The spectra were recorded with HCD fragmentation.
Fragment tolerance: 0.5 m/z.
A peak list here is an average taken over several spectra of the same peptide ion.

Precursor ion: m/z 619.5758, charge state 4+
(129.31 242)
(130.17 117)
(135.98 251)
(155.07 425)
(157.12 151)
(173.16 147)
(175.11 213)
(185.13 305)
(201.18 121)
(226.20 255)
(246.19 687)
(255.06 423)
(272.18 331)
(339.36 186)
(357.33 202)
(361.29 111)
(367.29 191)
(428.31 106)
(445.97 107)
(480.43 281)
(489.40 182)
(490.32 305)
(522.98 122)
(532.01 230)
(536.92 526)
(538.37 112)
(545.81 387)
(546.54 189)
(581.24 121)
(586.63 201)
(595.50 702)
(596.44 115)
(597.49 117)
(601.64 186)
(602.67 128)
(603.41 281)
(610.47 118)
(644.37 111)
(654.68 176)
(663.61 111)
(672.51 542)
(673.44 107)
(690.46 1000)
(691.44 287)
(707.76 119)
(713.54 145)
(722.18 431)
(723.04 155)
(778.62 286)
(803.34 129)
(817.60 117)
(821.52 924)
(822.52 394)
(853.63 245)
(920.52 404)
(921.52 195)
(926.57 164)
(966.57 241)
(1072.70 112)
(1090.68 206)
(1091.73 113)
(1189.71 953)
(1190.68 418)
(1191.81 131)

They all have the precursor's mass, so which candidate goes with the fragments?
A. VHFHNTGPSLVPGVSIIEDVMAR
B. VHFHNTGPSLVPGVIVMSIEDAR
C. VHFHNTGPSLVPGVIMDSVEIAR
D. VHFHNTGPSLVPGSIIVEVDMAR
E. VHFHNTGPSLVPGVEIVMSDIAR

VHFHNTGPSLVPGVIVMSIEDAR, choice B. For the b and y ions, the match counts are 12 for A, 18 for B, 14 for C, 11 for D and 11 for E.

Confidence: almost certain
Assignments: [(175.11, "y1 +R"), (246.19, "y2 +A"), (361.29, "y3 +D"), (490.32, "y4 +E"), (603.41, "y5 +I"), (690.46, "y6 +S"), (821.52, "y7 +M"), (920.52, "y8 +V"), (445.97, "b8++"), (489.40, "b9++ +S"), (1090.68, "b10 +L"), (545.81, "b10++"), (672.51, "b13++ +VPG"), (722.18, "b14++ +V"), (778.62, "b15++ +I"), (1072.70, "b10-H2O"), (663.61, "b13-H2O++"), (586.63, "b11-H2O++ or y11-H2O++"), (595.50, "y11++ or b11++"), (1189.71, "y11 or b11"), (691.44, "y6 M+1"), (822.52, "y7 M+1"), (921.52, "y8 M+1"), (1091.73, "b10 M+1")]